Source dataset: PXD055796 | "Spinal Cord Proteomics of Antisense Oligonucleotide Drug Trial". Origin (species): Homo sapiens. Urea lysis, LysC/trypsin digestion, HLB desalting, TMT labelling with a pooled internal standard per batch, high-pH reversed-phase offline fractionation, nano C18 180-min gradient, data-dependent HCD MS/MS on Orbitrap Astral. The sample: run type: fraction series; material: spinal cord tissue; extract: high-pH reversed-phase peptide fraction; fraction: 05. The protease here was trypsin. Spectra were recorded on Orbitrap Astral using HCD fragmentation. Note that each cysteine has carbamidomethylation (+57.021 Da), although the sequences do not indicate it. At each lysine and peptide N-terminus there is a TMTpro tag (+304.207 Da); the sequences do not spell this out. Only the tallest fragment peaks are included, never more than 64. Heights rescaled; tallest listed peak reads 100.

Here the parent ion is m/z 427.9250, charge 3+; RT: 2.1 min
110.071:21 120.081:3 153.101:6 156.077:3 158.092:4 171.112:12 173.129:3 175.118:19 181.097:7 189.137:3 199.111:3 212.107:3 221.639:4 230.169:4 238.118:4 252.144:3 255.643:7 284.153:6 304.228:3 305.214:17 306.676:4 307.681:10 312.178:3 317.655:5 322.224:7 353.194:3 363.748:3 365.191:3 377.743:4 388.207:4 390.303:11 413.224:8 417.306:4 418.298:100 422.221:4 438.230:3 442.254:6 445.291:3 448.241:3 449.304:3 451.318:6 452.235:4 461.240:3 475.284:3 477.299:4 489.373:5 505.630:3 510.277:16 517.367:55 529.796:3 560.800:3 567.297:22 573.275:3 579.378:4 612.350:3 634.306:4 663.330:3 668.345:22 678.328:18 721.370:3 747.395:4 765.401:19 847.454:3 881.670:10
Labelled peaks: b(1) at 418.298 | b(2) at 517.367 | y(5) at 567.297 | y(6) at 668.345 | Imm-H at 110.071 | y(7) at 765.401 | y(1) at 175.118 | tag ion at 305.214 | y(4) at 510.277 | a(1) at 390.303 | y(3) at 413.224 | y(4)(2+) at 255.643 | y(5)(2+) at 284.153 | a(2) at 489.373 | y(7)-18 at 747.395 | y(1)-17 at 158.092 | y(2) at 312.178
Suggested sequence: LVPTGPTHR
Match confidence: 99%
Could also be: none found
Explained intensity: 62%
Bond coverage: 8 of 8
Species: Homo sapiens
Order not shown by the fragments: none